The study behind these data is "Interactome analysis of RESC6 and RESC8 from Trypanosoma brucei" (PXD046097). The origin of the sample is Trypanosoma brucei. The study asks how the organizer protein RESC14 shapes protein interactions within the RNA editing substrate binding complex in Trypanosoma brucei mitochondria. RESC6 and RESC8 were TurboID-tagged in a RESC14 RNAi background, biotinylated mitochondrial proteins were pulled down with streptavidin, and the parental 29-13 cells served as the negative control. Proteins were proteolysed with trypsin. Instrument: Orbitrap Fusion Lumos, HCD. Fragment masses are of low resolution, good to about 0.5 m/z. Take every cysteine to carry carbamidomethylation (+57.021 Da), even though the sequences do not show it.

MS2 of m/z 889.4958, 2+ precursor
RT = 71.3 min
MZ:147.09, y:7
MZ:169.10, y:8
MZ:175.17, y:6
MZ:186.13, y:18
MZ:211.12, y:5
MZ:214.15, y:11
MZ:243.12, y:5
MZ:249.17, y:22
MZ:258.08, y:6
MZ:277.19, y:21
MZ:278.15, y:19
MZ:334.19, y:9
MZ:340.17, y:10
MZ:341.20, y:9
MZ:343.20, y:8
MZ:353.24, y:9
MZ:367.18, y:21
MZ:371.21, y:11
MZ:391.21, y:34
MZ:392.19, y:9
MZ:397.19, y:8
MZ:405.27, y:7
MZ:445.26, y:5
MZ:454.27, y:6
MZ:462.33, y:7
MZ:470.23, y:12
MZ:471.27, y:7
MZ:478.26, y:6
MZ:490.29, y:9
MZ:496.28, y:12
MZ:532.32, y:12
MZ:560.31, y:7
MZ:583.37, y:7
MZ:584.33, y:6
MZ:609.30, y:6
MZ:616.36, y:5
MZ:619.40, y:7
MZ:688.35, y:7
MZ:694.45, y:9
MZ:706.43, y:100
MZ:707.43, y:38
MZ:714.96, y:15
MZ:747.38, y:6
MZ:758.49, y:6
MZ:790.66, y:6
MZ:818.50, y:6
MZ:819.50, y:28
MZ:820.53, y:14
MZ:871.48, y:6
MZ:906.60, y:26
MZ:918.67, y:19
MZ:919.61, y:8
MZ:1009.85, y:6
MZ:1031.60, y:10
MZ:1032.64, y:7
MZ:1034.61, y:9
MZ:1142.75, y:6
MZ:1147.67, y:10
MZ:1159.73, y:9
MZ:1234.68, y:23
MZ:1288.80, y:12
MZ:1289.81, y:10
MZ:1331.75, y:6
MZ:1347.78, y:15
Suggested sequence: LYNVEQLVIPLEGYK
Assignment confidence: 99%
Other candidates: none
PTMs: none; Precursor mass error: +6.1 ppm; Explained intensity: 56%; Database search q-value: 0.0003; Neutral mass: 1776.977 Da
Annotated peaks:
MZ:147.09, y:7, ion:y1+
MZ:169.10, y:8, ion:unassigned
MZ:175.17, y:6, ion:unassigned
MZ:186.13, y:18, ion:unassigned
MZ:211.12, y:5, ion:unassigned
MZ:214.15, y:11, ion:unassigned
MZ:243.12, y:5, ion:unassigned
MZ:249.17, y:22, ion:a2+
MZ:258.08, y:6, ion:unassigned
MZ:277.19, y:21, ion:b2+
MZ:278.15, y:19, ion:unassigned
MZ:334.19, y:9, ion:unassigned
MZ:340.17, y:10, ion:unassigned
MZ:341.20, y:9, ion:unassigned
MZ:343.20, y:8, ion:unassigned
MZ:353.24, y:9, ion:unassigned
MZ:367.18, y:21, ion:y3+
MZ:371.21, y:11, ion:unassigned
MZ:391.21, y:34, ion:b3+
MZ:392.19, y:9, ion:b3+ isotope
MZ:397.19, y:8, ion:unassigned
MZ:405.27, y:7, ion:unassigned
MZ:445.26, y:5, ion:unassigned
MZ:454.27, y:6, ion:unassigned
MZ:462.33, y:7, ion:a4+
MZ:470.23, y:12, ion:unassigned
MZ:471.27, y:7, ion:unassigned
MZ:478.26, y:6, ion:y4-H2O+
MZ:490.29, y:9, ion:b4+
MZ:496.28, y:12, ion:y4+
MZ:532.32, y:12, ion:unassigned
MZ:560.31, y:7, ion:unassigned
MZ:583.37, y:7, ion:unassigned
MZ:584.33, y:6, ion:unassigned
MZ:609.30, y:6, ion:y5+
MZ:616.36, y:5, ion:unassigned
MZ:619.40, y:7, ion:b5+
MZ:688.35, y:7, ion:y6-H2O+
MZ:694.45, y:9, ion:y12++
MZ:706.43, y:100, ion:y6+
MZ:707.43, y:38, ion:y6+ isotope
MZ:714.96, y:15, ion:unassigned
MZ:747.38, y:6, ion:b6+
MZ:758.49, y:6, ion:unassigned
MZ:790.66, y:6, ion:unassigned
MZ:818.50, y:6, ion:unassigned
MZ:819.50, y:28, ion:y7+
MZ:820.53, y:14, ion:y7+ isotope
MZ:871.48, y:6, ion:unassigned
MZ:906.60, y:26, ion:unassigned
MZ:918.67, y:19, ion:y8+
MZ:919.61, y:8, ion:y8+ isotope
MZ:1009.85, y:6, ion:unassigned
MZ:1031.60, y:10, ion:y9+
MZ:1032.64, y:7, ion:y9+ isotope
MZ:1034.61, y:9, ion:unassigned
MZ:1142.75, y:6, ion:y10-NH3+
MZ:1147.67, y:10, ion:unassigned
MZ:1159.73, y:9, ion:y10+
MZ:1234.68, y:23, ion:unassigned
MZ:1288.80, y:12, ion:y11+
MZ:1289.81, y:10, ion:y11+ isotope
MZ:1331.75, y:6, ion:unassigned
MZ:1347.78, y:15, ion:unassigned